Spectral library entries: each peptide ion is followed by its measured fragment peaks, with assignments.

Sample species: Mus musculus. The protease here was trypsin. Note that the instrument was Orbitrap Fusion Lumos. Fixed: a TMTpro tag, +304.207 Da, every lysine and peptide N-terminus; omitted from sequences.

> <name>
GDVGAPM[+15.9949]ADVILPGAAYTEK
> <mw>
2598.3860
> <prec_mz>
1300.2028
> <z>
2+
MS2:
1140.621,100 <y8>
704.391,94 <b5>
477.263,51 <b2>
451.320,42 <y1>
633.353,35 <b4>
576.331,32 <b3>
681.411,30 <y3>
1253.708,26 <y9>
676.395,25 <a5>
844.475,24 <y4>
1169.609,21 <b10-64>
1070.545,19 <b9-64>
1282.701,18 <b11-64>
431.160,18 <internal-PM[+15.9949]AD>
915.514,17 <y5>
580.362,16 <y2>
230.170,14
491.316,14
1395.785,14 <b12-64>
2536.394,13
388.288,12
305.215,12 <cleaved tag>
1134.543,12 <b9>
1233.610,12 <b10>
548.338,11 <a3>
362.235,10 <b1>
1346.696,10 <b11>
884.490,8
1122.610,8 <y8-18>
1140.755,8
530.229,8 <internal-PM[+15.9949]ADV>
1366.788,7 <y10>
1564.414,7
1043.569,7 <y7>
1460.775,7
986.541,6 <y6>
985.506,6
233.181,6
449.266,6 <a2>
956.521,6
297.155,6 <internal-PGAA>
579.316,6
1990.664,6
381.600,6
574.577,6
1263.419,6
369.994,5
419.869,5
245.094,5 <internal-PM[+15.9949]>
249.186,5
293.396,5
307.684,5
158.270,5
171.665,5
232.105,5
190.778,4
158.660,4
121.811,4
114.104,3
111.492,3
112.771,3
Reliability: fairly confident
Other possibilities: GDVGAP[+15.9949]MADVILPGAAYTEK, doubtful

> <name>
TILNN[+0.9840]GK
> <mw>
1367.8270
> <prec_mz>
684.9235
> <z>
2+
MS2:
508.341,100 <y2>
349.204,73
278.167,56
861.499,52 <b5>
406.262,50 <b1>
230.170,44
281.177,36
519.346,35 <b2>
623.368,30 <y3>
1208.693,30
323.224,30
632.430,29 <b3>
737.410,28 <y4>
451.319,26 <y1>
1211.706,26
305.214,26 <cleaved tag>
746.472,24 <b4>
850.494,21 <y5>
187.119,13
1207.696,11
657.461,11
475.315,11
1351.808,9
620.382,9
667.391,8
491.351,8 <a2>
260.157,8
227.147,7
232.177,7
661.382,7
1064.627,7
577.362,7
378.266,7 <a1>
110.071,6
963.581,6 <y6>
175.119,6
575.289,6
372.218,6
947.484,6
418.299,6
420.241,6
501.335,6 <b2-18>
918.518,5 <b6>
1139.668,5
764.485,5
362.235,5
388.288,5
369.209,5 <y4^2>
636.841,5
418.216,5
200.165,5
299.182,5
675.914,5 <prec-18^2>
388.251,4
708.457,4
580.362,4
910.505,4
390.230,4
387.219,4
718.477,4 <a4>
1137.664,4
321.209,4
385.223,4
782.435,4
Reliability: confident

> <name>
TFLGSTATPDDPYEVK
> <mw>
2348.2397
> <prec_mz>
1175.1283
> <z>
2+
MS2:
939.547,100 <y5>
1157.677,97
451.320,65 <y1>
1083.601,41 <b8>
406.262,40 <b1>
230.170,31
553.332,30 <b2>
1266.654,29 <y8>
982.554,27 <b7>
305.214,26 <cleaved tag>
550.389,25 <y2>
723.435,22 <b4>
810.473,21 <b5>
666.415,18 <b3>
911.513,17 <b6>
1410.706,17 <b11>
679.434,16 <y3>
1065.589,16 <b8-18>
1381.476,15
1054.574,14 <y6>
964.548,13 <b7-18>
1039.586,11
1367.694,11 <y9>
390.164,11 <internal-PYE>
717.271,11 <internal-PDDPYE>
346.720,10
1106.550,10
893.510,9 <b6-18>
138.055,9
1544.075,9
1179.440,9
916.035,9
604.344,8
452.177,8
444.329,8
461.461,8
317.462,7
240.824,7
201.297,7
165.440,7
111.788,6
142.003,6
124.779,5
Reliability: confident

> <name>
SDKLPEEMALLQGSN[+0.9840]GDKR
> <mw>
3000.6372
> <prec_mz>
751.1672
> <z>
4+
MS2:
1502.318,100
607.418,58 <y2>
910.426,33
230.169,32
451.318,29
779.465,27 <y4>
1517.627,25
593.390,25
2099.017,23
478.249,21
2682.355,21
145.049,20
1052.655,17 <b4>
420.239,17
110.071,17
323.223,16
1723.950,15
233.179,14
1609.863,14 <b9>
1950.982,13
682.318,13
1539.823,13
522.354,13
175.118,13 <y1>
1206.482,13
1154.578,12
507.270,12 <b2>
388.286,12
517.363,11
1484.839,11
2092.990,11
1083.567,11
530.463,11
404.280,11
1267.665,11
2842.498,10
524.833,10
708.416,10
905.486,9
1038.539,9 <y7>
513.767,9
939.569,9 <b3>
1366.735,9
713.392,9
981.464,8
2829.483,8
369.260,8
1052.500,8
795.402,8
1024.660,8 <a4>
671.292,8
1407.792,8 <b7>
542.278,8
1273.661,7
189.075,7
986.508,7
356.144,7
720.359,7
418.297,7
1166.607,7 <y8>
548.373,7
533.322,7
598.382,7
178.305,7
Reliability: fairly confident